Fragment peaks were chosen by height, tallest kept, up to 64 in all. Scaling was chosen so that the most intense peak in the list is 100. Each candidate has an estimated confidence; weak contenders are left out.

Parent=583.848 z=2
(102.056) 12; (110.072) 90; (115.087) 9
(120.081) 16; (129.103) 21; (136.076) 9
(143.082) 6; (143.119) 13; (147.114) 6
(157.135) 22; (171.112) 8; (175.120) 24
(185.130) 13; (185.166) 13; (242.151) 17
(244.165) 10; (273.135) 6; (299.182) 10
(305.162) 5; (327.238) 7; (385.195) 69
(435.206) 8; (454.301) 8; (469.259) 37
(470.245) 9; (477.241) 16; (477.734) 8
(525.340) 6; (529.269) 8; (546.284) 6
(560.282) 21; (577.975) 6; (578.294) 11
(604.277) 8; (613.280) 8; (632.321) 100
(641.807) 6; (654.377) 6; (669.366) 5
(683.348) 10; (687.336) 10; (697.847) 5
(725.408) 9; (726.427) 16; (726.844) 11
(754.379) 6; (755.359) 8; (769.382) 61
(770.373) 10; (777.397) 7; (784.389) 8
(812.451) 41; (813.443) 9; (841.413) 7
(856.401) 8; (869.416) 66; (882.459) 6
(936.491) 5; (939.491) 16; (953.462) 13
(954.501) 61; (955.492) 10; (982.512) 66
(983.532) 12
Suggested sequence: ALGISAEAPLPK
How sure: 90%
Calculated monoisotopic mass: 1165.6707 Da
Intensity explained: 15%
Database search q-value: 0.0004
Protein match: 4Fe-4S ferredoxin, iron-sulphur binding, conserved site (DEACI_1303, A0A8S0X498)
Measured neutral mass: 1165.681 Da
Residues the ladder does not order: A1-L2, P9-L10
Labelled peaks: 147.114 y1; 244.165 y2; 454.301 y4; 525.340 y5; 654.377 y6; 725.408 y7; 812.451 y8; 185.130 b2; 242.151 b3; 129.103 y1-H2O; 157.135 a2; 102.056 immonium E
Likely interfering peptide: AARPGETEGIHYFFR, charge 3, m/z 584.30; its peaks: 143.082 b2; 175.120 y1; 299.182 b3; 469.259 y3; 632.321 y4; 683.348 b7; 769.382 y5; 869.416 b9; 882.459 y6

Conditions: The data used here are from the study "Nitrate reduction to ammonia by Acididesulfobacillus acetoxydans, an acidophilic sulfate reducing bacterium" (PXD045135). Material from Acididesulfobacillus acetoxydans was analysed. Conditions of this sample: strain: DSM 29876; material: cells; medium: anoxic basal medium with glycerol and yeast extract; time: mid-exponential phase; treatment: nitrate as electron acceptor (20 mM nitrate). Cleaved with trypsin. Recorded with HCD fragmentation (instrument: Orbitrap Exploris 480).